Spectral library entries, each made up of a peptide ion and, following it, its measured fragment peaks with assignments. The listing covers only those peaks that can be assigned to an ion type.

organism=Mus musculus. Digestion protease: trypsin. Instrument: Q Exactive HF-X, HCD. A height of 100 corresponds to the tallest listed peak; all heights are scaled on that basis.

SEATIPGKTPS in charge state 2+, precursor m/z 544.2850
1. 699.402	9 <y7>
2. 586.320	100 <y6>
3. 568.306	7 <y6-H2O>
4. 484.239	11 <b5-H2O>
5. 396.259	7 <internal IPGK>
6. 389.167	35 <b4>
7. 384.224	83 <internal PGKT>
8. 371.155	73 <b4-H2O>
9. 304.152	11 <y3>
10. 293.665	8 <y6(2+)>
11. 288.119	25 <b3>
12. 283.176	51 <internal PGK>
13. 268.165	15 <internal IPG>
14. 217.082	61 <b2>
15. 203.103	22 <y2>
16. 199.072	6 <b2-H2O>
17. 189.087	35 <a2>
18. 102.055	14 <E immonium>
19. 88.040	6 <y1-H2O>
20. 86.097	80 <L/I immonium>
21. 84.081	100 <K-NH3 immonium>
22. 84.045	13 <E-H2O immonium>
Reliability: secure

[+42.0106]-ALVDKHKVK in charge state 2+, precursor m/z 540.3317
1. 754.453	28 <y6>
2. 706.383	12 <b6>
3. 688.377	10 <b6-H2O>
4. 639.429	12 <y5>
5. 511.337	17 <y4>
6. 483.807	26 <y8(2+)>
7. 467.280	15 <b8(2+)>
8. 427.267	25 <y7(2+)>
9. 417.742	15 <b7(2+)>
10. 374.277	9 <y3>
11. 246.182	95 <y2>
12. 228.170	21 <y2-H2O>
13. 227.139	41 <b2>
14. 147.113	70 <y1>
15. 130.087	33 <y1-NH3>
16. 129.102	100 <y1-H2O>
17. 110.072	35 <H immonium>
18. 86.097	75 <L/I immonium>
19. 84.081	41 <K-NH3 immonium>
Reliability: secure

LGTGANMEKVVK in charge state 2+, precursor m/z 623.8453
1. 1133.587	4 <y11>
2. 1100.560	3 <b11>
3. 1076.562	6 <y10>
4. 1001.496	5 <b10>
5. 975.526	14 <y9>
6. 918.497	8 <y8>
7. 847.479	12 <y7>
8. 733.418	8 <y6>
9. 614.840	13 <parent-H2O(2+)>
10. 602.389	5 <y5>
11. 567.303	20 <y11(2+)>
12. 558.296	10 <y11-H2O(2+)>
13. 538.791	16 <y10(2+)>
14. 530.280	7 <y10-NH3(2+)>
15. 529.785	6 <y10-H2O(2+)>
16. 488.267	8 <y9(2+)>
17. 473.345	6 <y4>
18. 424.238	5 <y7(2+)>
19. 344.154	3 <internal TGAN>
20. 311.170	5 <b4-H2O>
21. 287.134	6 <internal GTGA>
22. 272.160	4 <b3>
23. 254.152	3 <b3-H2O>
24. 246.181	16 <y2>
25. 171.113	11 <b2>
26. 159.076	8 <internal GT>
27. 147.113	37 <y1>
28. 143.118	5 <a2>
29. 141.066	3 <internal GT-H2O>
30. 131.081	2 <internal GT-CO>
31. 130.087	18 <y1-NH3>
32. 129.102	100 <y1-H2O>
33. 102.055	6 <E immonium>
34. 101.107	3 <K immonium>
35. 86.097	29 <L/I immonium>
Reliability: secure